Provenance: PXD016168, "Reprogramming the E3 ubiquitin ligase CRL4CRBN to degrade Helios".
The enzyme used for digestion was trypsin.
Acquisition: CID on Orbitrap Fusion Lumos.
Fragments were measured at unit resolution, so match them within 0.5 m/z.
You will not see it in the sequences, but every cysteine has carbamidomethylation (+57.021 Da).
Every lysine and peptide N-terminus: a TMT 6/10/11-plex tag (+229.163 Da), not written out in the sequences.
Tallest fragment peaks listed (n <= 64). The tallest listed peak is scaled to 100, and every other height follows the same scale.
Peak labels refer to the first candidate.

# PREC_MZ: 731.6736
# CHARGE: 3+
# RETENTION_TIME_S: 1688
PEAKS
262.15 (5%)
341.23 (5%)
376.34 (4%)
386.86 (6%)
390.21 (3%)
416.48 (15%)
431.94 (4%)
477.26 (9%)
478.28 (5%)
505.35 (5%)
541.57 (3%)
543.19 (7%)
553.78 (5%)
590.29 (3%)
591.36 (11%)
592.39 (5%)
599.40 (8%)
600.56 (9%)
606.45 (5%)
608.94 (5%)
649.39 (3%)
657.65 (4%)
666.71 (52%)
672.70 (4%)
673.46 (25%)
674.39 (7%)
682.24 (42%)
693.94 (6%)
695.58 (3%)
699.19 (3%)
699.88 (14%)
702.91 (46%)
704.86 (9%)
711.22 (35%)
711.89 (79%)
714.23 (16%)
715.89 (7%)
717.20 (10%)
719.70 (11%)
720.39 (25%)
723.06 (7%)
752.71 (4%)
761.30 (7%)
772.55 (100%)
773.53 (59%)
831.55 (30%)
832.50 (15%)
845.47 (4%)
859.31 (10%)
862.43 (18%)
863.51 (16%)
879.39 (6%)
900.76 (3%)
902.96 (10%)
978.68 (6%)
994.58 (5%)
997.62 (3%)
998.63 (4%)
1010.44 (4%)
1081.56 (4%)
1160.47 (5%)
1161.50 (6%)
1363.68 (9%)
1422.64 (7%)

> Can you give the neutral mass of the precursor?
In daltons, 2191.999, from (m/z − 1.00728) × 3.

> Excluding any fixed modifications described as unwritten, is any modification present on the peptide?
The answer is no.

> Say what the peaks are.
y2 = 262.15; y3 = 390.21; y4 = 477.26; y5 = 591.36; y7 = 879.39; y8 = 994.58; y9 = 1081.56; y12^2 = 711.22; b4 = 673.46; b5 = 772.55; b7 = 997.62; b9^2 = 600.56; b13^2 = 859.31; y7-17 = 862.43; y5+i = 592.39; b4+i = 674.39; b5+i = 773.53

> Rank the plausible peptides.
ESLNVPQDSDCQNSQSR
Confidence in the match: 99%

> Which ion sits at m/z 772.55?
Identity of m/z 772.55: b5 - the first 5 residues (ESLNV), charge 1+.

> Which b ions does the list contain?
b4, b5, b7, b9 and b13.

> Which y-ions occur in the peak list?
y2, y3, y4, y5, y7, y8, y9 and y12.

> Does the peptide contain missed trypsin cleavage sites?
Missed sites: 0.